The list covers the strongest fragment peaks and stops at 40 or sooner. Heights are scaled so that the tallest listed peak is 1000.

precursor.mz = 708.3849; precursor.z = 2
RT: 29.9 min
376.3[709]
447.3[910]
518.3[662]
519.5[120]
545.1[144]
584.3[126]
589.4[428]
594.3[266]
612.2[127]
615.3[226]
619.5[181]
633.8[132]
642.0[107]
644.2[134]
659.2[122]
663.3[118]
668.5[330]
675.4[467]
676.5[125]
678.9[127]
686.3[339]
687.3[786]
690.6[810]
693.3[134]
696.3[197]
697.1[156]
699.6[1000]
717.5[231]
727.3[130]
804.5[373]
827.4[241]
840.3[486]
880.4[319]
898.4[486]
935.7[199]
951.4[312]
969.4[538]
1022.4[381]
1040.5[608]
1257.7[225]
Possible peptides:
#1 SVFFMSQAAAK[TMT6plex] 0.99
PTMs: a TMT 6/10/11-plex tag on K11
Bonds covered: 8 of 10
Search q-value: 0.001
Taxon: Escherichia coli
Residues whose order the peaks leave open: S1-V2
Annotated peaks: {"y1+": 376.3, "y2+": 447.3, "y3+": 518.3, "y4+": 589.4, "b5-H2O+": 594.3, "b5+": 612.2, "y9++": 615.3, "parent-H2O++": 699.6, "y5+": 717.5, "y6+": 804.5, "b7+": 827.4, "b8-H2O+": 880.4, "b8+": 898.4, "y7+": 935.7, "b9-H2O+": 951.4, "b9+": 969.4, "b10+": 1040.5}

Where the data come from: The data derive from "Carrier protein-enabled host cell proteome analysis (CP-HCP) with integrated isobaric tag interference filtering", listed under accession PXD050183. Sample species: Escherichia coli. Experimental condition: strain: DH5-alpha; material: cell lysate digest; medium: LB broth. Digest: trypsin. Fragmentation was carried out by CID, with Orbitrap Fusion as the instrument. Low-resolution MS/MS; allow 0.5 m/z on fragment masses.